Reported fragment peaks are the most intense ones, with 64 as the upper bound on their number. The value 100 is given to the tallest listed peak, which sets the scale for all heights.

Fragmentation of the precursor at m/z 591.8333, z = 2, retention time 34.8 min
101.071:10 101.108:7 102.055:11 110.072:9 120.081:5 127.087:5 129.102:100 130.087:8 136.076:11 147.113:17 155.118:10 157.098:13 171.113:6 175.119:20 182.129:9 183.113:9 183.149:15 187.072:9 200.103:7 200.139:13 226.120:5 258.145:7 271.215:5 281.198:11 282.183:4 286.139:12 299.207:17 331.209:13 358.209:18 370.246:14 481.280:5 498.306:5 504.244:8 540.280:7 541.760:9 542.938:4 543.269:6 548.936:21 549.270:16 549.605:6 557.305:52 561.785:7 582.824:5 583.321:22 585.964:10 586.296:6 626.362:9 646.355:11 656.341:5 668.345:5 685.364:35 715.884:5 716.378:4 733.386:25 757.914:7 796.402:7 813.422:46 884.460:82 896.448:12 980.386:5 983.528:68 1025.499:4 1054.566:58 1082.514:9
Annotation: 175.119 is y1, 331.209 is y3, 557.305 is y5, 685.364 is y6, 813.422 is y7, 884.460 is y8, 983.528 is y9, 1054.566 is y10, 200.139 is b2, 299.207 is b3, 370.246 is b4, 498.306 is b5, 626.362 is b6, 540.280 is y5-NH3, 796.402 is y7-NH3, 182.129 is b2-H2O, 183.113 is b2-NH3, 281.198 is b3-H2O, 282.183 is b3-NH3, 481.280 is b5-NH3, 101.108 is a1, 271.215 is a3, 582.824 is parent-H2O(2+), 583.321 is parent-NH3(2+), 129.102 is int. GV-CO, 157.098 is int. GV, 171.113 is int. AV, 187.072 is int. EG, 200.103 is int. AQ, 226.120 is int. QP, 286.139 is int. EGV, 101.071 is imm(Q), 102.055 is imm(E)
Plausible peptides:
- KAVAQQPEGVR	99%
Modified residues: none | Elemental formula: C50H87N17O16 | Theoretical neutral mass: 1181.6517 Da | Cleavages seen: 8 of 10 | From protein: Prominin-2 (PROM2, Q8N271) | Taxon: Homo sapiens

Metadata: In terms of species, the sample is from Homo sapiens. Recorded for this sample: strain: HCC1937; material: cells; extract: HLA class I bound peptides (immunoprecipitation); method: Q Exactive. Fragmentation method: HCD.